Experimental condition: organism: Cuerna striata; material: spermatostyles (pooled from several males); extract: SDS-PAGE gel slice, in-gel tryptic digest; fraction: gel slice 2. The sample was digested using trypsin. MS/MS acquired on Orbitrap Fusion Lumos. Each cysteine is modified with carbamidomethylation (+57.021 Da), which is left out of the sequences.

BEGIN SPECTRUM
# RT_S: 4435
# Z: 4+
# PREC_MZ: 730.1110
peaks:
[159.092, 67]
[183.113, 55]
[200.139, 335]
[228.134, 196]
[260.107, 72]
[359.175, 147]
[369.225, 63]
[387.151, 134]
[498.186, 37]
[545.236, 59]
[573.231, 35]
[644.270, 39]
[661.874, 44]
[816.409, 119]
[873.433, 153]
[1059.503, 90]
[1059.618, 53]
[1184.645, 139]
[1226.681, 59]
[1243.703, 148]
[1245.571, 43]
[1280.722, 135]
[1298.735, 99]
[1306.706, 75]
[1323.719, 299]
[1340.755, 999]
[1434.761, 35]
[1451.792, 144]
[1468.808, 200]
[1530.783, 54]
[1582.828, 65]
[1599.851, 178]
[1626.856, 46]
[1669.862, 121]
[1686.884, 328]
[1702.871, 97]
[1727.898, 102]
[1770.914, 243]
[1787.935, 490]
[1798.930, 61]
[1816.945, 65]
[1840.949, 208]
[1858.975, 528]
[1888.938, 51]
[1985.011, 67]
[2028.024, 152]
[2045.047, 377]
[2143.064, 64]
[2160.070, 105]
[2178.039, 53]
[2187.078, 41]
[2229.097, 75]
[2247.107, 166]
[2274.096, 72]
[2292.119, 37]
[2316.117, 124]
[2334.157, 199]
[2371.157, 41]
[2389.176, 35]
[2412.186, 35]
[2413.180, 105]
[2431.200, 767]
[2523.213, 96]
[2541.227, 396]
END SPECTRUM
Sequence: NLMQPSSDWATSMQPPSPPRPSRPPR, 0.99
Modifications: none
Molecular formula: C125H197N39O38S2
Protein match: Uncharacterized protein (g.33576, A0A1B6GL70)
Stretches of unproven order: N1-L2, P16-S17, P18-R23, P24-R26
Assigned peaks:
1340.755  y12
2431.200  y22
1858.975  y17
1787.935  y16
2541.227  y23-H2O
2045.047  y18
200.139  a2
1686.884  y15
1323.719  y12-NH3
1770.914  y16-NH3
1840.949  y17-H2O
1468.808  y13
2334.157  y21
228.134  b2
1599.851  y14
2247.107  y20
2028.024  y18-NH3
1243.703  y11
359.175  b3
1451.792  y13-NH3
387.151  int(PSSD)
2316.117  y21-H2O
1669.862  y15-NH3
2413.180  y22-H2O
2160.070  y19
2229.097  y20-H2O
260.107  int(MQ)
159.092  imm. W
1582.828  y14-NH3
2143.064  y19-NH3
369.225  y3
1226.681  y11-NH3
1059.618  y9
661.874  y12-H2O 2+
644.270  int(PSSDWA)
573.231  int(PSSDW)